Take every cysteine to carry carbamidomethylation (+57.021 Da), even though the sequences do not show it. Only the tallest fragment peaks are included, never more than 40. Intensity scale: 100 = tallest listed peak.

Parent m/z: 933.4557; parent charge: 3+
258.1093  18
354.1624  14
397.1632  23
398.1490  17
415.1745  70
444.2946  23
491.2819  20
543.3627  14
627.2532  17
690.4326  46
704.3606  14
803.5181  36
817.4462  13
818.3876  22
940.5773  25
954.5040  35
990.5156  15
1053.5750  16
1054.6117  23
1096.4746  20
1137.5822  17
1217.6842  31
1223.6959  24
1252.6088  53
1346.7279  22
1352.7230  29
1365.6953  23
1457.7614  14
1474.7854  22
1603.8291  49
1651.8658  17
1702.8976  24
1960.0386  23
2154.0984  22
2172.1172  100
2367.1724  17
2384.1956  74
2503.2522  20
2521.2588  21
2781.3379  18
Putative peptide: YNHPDPDSGLVEQEYNHLFVGLVR (confidence 99%)
PTMs: none
Molecular formula: C126H184N34O39
Precursor mass error: -0.3 ppm
Matched intensity: 75%
Backbone bonds with an ion: 15 of 23
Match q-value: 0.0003
Organism: Streptomyces rimosus
Order taken from the database: Y1-N2, P4-D5, P6-D7, S8-L10, G21-R24
Ions assigned: y(4) (444.2946); y(5) (543.3627); y(6) (690.4326); y(7) (803.5181); y(8) (940.5773); y(9) (1054.6117); y(10) (1217.6842); y(11) (1346.7279); y(12) (1474.7854); y(13) (1603.8291); y(14) (1702.8976); y(17) (1960.0386); y(19) (2172.1172); y(21) (2384.1956); y(22) (2521.2588); b(3) (415.1745); b(5) (627.2532); b(10) (1096.4746); y(12)-NH3 (1457.7614); y(19)-H2O (2154.0984); y(21)-NH3 (2367.1724); y(22)-H2O (2503.2522); y(22)-NH3++ (1252.6088); b(3)-H2O (397.1632); b(3)-NH3 (398.1490); int. EQ (258.1093)

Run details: The sample is from Streptomyces rimosus subsp. rimosus. Conditions of this sample: material: cells. The peptides result from digestion with trypsin. Mass spectrometer used: Q Exactive HF. Fragment peaks have been charge-reduced to 1+ wherever their charge could be determined.